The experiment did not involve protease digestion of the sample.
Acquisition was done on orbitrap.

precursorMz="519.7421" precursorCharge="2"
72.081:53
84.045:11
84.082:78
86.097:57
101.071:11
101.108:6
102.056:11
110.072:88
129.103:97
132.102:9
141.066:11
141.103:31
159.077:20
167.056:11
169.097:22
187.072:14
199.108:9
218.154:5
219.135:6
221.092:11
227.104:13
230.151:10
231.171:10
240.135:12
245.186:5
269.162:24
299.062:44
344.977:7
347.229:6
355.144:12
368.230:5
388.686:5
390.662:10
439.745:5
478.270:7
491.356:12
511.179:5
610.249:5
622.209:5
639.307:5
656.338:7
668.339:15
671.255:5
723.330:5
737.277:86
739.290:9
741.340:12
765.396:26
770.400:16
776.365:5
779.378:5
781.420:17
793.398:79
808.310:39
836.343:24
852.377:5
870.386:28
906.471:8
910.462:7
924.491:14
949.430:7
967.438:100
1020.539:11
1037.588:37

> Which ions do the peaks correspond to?
132.102	y1 +L
231.171	y2 +V
368.230	y3 +H
741.340	y6 +EED
870.386	y7 +E
967.438	y8 +P
169.097	b2 +AP
671.255	b6
808.310	b7 +H
723.330	y6-H2O
852.377	y7-H2O
949.430	y8-H2O
141.103	a2
511.179	int. EEDH
737.277	int. PEEEDH
72.081	imm. V
84.045	imm. E-H2O
86.097	imm. L/I
102.056	imm. E
110.072	imm. H

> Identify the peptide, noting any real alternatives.
APEEEDHVL
Probability: 99%
Could also be: none close

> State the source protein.
Protein disulfide-isomerase (P4HB, P07237), residues 19 to 27.

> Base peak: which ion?
The ion y8 gives the peak at m/z 967.438; it corresponds to the last 8 residues (PEEEDHVL), charge 1+.

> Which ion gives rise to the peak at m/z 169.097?
Peak at m/z 169.097, assigned b2: the first 2 residues (AP), charge 1+.